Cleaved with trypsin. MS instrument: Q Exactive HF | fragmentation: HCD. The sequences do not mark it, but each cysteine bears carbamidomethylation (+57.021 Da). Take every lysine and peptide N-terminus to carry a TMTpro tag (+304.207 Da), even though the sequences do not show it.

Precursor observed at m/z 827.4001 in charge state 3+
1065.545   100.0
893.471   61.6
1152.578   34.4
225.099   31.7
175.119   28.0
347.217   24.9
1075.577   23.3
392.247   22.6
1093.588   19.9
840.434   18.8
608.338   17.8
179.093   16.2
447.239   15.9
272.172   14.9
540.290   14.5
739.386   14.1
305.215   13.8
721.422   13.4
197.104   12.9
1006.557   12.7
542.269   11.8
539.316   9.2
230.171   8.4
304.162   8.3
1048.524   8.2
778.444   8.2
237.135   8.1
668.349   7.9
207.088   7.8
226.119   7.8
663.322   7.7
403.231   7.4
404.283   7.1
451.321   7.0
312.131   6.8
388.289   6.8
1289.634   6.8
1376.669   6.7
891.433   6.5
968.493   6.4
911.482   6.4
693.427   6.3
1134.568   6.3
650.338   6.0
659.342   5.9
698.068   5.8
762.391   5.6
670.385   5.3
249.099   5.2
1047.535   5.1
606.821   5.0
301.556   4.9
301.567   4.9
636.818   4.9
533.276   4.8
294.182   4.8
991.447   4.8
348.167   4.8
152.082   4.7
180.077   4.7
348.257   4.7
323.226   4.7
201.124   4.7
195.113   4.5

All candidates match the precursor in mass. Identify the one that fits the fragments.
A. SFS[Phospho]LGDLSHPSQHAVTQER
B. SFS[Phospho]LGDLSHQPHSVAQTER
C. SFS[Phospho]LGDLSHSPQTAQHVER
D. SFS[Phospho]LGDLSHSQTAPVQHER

C
The number of matched b and y ions is 11 for A, 9 for B, 16 for C and 11 for D.

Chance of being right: 99%
Marked peaks: 175.119 = y1; 197.104 = int SH-CO; 201.124 = int LS; 207.088 = int SH-H2O; 225.099 = int SH; 226.119 = int PQ; 237.135 = int HV; 304.162 = y2; 305.215 = intact tag; 312.131 = int SHS; 392.247 = b1; 403.231 = y3; 533.276 = y9++; 539.316 = b2; 540.290 = y4; 608.338 = b3-H3PO4; 650.338 = y5-H2O; 659.342 = b10-H3PO4++; 663.322 = int PQTAQH; 668.349 = y5; 721.422 = b4-H3PO4; 739.386 = y6; 778.444 = b5-H3PO4; 840.434 = y7; 893.471 = b6-H3PO4; 968.493 = y8; 991.447 = b6; 1006.557 = b7-H3PO4; 1047.535 = y9-H2O; 1048.524 = y9-NH3; 1065.545 = y9; 1093.588 = b8-H3PO4; 1134.568 = y10-H2O; 1152.578 = y10; 1289.634 = y11; 1376.669 = y12